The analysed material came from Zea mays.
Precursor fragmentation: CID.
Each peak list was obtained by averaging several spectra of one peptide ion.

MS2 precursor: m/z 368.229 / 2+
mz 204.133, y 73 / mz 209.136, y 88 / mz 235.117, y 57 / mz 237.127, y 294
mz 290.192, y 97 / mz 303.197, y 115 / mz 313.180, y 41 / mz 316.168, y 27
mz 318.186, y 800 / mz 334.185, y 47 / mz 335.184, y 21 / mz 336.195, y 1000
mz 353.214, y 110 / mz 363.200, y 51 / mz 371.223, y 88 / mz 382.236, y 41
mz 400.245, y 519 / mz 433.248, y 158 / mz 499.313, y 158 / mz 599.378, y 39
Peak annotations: b(3) = 336.195; b(3)-18 = 318.186; y(4) = 400.245; b(2) = 237.127; b(4) = 433.248; y(5) = 499.313; y(3) = 303.197; internal-VPVG = 353.214; a(2) = 209.136; y(2) = 204.133; y(4)-18 = 382.236
Candidate: HVVPVGK, confident, 98%
Modifications: none; Intensity explained: 88%; Order not fixed by the main ion series: H1-V2, G6-K7